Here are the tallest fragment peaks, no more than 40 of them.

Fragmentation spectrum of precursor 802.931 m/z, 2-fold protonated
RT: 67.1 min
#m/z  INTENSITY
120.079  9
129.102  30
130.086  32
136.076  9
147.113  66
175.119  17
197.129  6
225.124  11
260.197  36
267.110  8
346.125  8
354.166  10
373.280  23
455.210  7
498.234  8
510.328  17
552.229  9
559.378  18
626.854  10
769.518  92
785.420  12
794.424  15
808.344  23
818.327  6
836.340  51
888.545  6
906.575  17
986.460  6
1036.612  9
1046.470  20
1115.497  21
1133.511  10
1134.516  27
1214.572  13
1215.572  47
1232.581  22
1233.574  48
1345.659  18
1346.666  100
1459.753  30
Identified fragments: {"y1 +K": 147.113, "y2 +I": 260.197, "y3 +L": 373.280, "y5 +SV": 559.378, "y7 +PI": 769.518, "y8 +H": 906.575, "b2 +[Gln->pyro-Glu]-QL": 225.124, "b3 +E": 354.166, "b4 +T": 455.210, "b7 +DEH": 836.340, "b9 +PI": 1046.470, "b10 +S": 1133.511, "b11 +V": 1232.581, "b12 +L": 1345.659, "y1-H2O": 129.102, "y1-NH3": 130.086, "b5-H2O": 552.229, "b7-H2O": 818.327, "b10-H2O": 1115.497, "b11-H2O": 1214.572, "a2": 197.129, "a7": 808.344, "prec-NH3²⁺": 794.424, "int. EH": 267.110, "int. ETD": 346.125, "int. PISVL": 510.328}
Candidate sequences:
#1 [Gln->pyro-Glu]-QLETDEHPISVLIK (99%)
Modified residues: cyclisation to pyroglutamate on the N-terminus
Calculated mass: 1603.8457 Da
Share of listed intensity explained: 64%

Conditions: Sample origin: Sordaria macrospora. Recorded for this sample: strain: R19027 (wild type); genotype: wild type; genome: PRJNA391581; material: mycelium; time: 7 days; medium: BMM liquid medium; method: trypsin digestion, pH 8. Proteolysis: trypsin.